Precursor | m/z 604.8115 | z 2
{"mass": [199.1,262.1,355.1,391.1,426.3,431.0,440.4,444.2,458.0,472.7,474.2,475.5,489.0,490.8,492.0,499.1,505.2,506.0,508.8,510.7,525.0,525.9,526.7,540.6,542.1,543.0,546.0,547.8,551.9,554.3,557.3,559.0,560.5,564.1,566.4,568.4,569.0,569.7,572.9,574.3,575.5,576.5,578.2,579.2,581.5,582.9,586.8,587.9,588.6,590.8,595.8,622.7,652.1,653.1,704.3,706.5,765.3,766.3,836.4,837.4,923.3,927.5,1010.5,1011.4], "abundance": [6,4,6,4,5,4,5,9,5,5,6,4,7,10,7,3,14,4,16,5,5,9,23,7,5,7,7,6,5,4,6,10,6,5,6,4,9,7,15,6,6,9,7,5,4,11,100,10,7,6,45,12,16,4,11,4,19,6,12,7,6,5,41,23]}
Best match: VVSSALFNEDK (secure, 99%)
Chemical formula: C53H85N13O19 | Precursor error: -0.0 ppm | Explained intensity: 37% | Precursor neutral mass: 1207.608 Da | Order not shown by the fragments: D10-K11
Labelled peaks:
* 199.1 = b2
* 262.1 = y2
* 355.1 = b4-18
* 391.1 = y3
* 444.2 = b5
* 505.2 = y4
* 506.0 = y4 13C
* 557.3 = b6
* 595.8 = p-18^2
* 652.1 = y5
* 653.1 = y5 13C
* 704.3 = b7
* 765.3 = y6
* 766.3 = y6 13C
* 836.4 = y7
* 837.4 = y7 13C
* 923.3 = y8
* 1010.5 = y9
* 1011.4 = y9 13C

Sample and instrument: Experimental condition: run type: standard; material: synthetic tryptic peptide pool. The peptide ions were fragmented by CID; the mass spectrometer was Orbitrap Fusion ETD. The fragment scans are low resolution (about ±0.5 m/z). These are synthetic peptides, not a digest.